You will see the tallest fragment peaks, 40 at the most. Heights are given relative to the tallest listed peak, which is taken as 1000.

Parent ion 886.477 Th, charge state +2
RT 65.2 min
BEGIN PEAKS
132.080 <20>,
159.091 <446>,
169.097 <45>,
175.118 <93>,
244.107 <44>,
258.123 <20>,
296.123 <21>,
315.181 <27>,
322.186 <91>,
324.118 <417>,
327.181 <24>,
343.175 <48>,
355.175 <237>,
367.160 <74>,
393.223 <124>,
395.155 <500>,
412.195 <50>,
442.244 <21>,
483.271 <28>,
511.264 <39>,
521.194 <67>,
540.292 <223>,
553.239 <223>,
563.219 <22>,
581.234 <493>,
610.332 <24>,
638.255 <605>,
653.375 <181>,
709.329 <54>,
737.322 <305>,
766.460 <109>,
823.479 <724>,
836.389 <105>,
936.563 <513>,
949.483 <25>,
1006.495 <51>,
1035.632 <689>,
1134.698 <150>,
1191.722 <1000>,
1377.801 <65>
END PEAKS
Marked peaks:
y1 175.118
y2 322.186
y3 393.223
y4 540.292
y5 653.375
y6 766.460
y7 823.479
y8 936.563
y9 1035.632
y10 1134.698
y11 1191.722
y12 1377.801
b3 324.118
b4 395.155
b5 581.234
b6 638.255
b7 737.322
b8 836.389
b9 949.483
b10 1006.495
b5-18 563.219
a3 296.123
a4 367.160
a5 553.239
a7 709.329
PA internal 169.097
WG internal 244.107
AW internal 258.123
WGV internal 343.175
PAW internal 355.175
PAWG internal 412.195
WGVV internal 442.244
PAWGV internal 511.264
PAWGVV internal 610.332
imm. W 159.091
Ranked matches:
- (pyro)-QDPAWGVVLGLLFAFR [almost certain]
Modifications: cyclisation to pyroglutamate on the N-terminus; Chemical formula: C87H126N20O20; Monoisotopic mass: 1770.9457 Da; Neutral mass: 1770.939 Da

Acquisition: Sample from Homo sapiens. Peptides were generated by digestion with trypsin. Spectra were acquired by HCD fragmentation.